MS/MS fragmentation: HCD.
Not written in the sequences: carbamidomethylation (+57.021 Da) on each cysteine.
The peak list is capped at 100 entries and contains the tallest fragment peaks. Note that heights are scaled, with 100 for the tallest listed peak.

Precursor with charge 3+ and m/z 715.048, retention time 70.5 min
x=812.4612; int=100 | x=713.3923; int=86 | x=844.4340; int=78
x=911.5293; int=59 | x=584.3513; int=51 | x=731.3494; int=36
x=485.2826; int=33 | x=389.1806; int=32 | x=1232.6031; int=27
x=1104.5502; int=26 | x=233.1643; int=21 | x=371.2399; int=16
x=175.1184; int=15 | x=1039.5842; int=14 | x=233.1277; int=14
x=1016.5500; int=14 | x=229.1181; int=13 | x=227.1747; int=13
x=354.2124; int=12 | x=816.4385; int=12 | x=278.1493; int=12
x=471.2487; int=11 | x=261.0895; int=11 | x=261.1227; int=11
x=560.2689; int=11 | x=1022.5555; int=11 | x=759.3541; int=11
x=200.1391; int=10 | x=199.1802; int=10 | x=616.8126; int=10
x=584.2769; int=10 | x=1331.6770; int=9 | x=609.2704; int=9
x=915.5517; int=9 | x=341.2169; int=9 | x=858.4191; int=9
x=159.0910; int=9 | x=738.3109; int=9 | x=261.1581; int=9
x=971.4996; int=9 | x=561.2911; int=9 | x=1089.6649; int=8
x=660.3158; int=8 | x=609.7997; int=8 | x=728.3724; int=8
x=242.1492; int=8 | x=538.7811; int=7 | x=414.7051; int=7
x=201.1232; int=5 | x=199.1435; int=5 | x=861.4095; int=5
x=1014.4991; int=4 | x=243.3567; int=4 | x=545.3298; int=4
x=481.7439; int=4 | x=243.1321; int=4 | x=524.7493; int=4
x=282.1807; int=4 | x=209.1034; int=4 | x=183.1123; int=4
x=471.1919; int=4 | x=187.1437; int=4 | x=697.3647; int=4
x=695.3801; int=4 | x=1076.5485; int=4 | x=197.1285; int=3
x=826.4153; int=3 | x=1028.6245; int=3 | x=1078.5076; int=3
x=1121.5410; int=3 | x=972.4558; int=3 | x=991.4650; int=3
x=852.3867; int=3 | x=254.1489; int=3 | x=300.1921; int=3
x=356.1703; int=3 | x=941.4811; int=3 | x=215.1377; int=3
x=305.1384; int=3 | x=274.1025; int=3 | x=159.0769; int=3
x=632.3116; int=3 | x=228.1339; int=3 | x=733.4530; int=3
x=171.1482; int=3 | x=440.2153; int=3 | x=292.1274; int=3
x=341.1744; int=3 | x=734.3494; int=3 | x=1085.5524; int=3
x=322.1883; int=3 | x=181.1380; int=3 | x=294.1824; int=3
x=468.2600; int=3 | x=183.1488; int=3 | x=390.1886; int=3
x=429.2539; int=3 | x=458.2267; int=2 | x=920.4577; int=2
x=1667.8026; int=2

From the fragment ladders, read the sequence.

Precursor: m/z 715.048; charge: 3+; neutral mass: 2142.122 Da.

The y series is read from the C-terminus and starts from water plus a proton (19.018):
y1 175.1184: +156.1006 = R
y3 371.2399: +196.1215 = a gap (could be P + V, in either order)
y4 485.2826: +114.0427 = N
y5 584.3513: +99.0687 = V
y6 713.3923: +129.0410 = E
y7 812.4612: +99.0689 = V
y8 911.5293: +99.0681 = V
y9 1039.5842: +128.0549 = Q
Going from the last y ion to the whole peptide (MH+): 1103.55 = an unassigned stretch

Here is the b series, read from the N-terminus and starting from a proton (1.007):
b2 261.1581: +260.1508 = a gap (could be F + L/I, in either order)
b 660.3158: +399.1577 = an unassigned stretch
b 731.3494: +71.0336 = A
b 844.4340: +113.0846 = L/I
b 941.4811: +97.0471 = P
b 1104.5502: +163.0691 = Y
b 1232.6031: +128.0529 = Q
b 1331.6770: +99.0739 = V

Putting the steps together: [260.1508 Da][399.1577 Da]ALPYQVVEVN[196.1215 Da]R. This is not a full sequence. L is written for L/I.

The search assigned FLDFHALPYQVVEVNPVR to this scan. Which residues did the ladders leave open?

FL accounts for the 260.1508 gap (calc. 260.152).
DFH accounts for the 399.1577 gap (calc. 399.154).
PV accounts for the 196.1215 gap (calc. 196.121).
Peptide mass: 2142.126 Da (calculated).

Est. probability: 0.99
Peaks accounted for: 171.1482 internal VV-CO | 175.1184 y1+ | 197.1285 internal PV | 199.1435 internal VV | 200.1391 internal QV-CO | 201.1232 internal LD-CO | 209.1034 internal HA | 228.1339 internal QV | 229.1181 internal LD | 233.1277 internal PY-CO | 233.1643 a2+ | 261.1227 internal PY | 261.1581 b2+ | 282.1807 internal ALP | 292.1274 internal YQ | 322.1883 internal HAL | 354.2124 y3-NH3+ | 356.1703 internal FHA | 371.2399 y3+ | 389.1806 internal PYQ | 440.2153 internal EVNP | 468.2600 y4-NH3+ | 471.2487 b8++ | 485.2826 y4+ | 584.3513 y5+ | 616.8126 b10++ | 660.3158 b5+ | 695.3801 y6-H2O+ | 713.3923 y6+ | 731.3494 b6+ | 812.4612 y7+ | 816.4385 a7+ | 826.4153 b7-H2O+ | 844.4340 b7+ | 911.5293 y8+ | 941.4811 b8+ | 1022.5555 y9-NH3+ | 1039.5842 y9+ | 1076.5485 a9+ | 1104.5502 b9+ | 1232.6031 b10+ | 1331.6770 b11+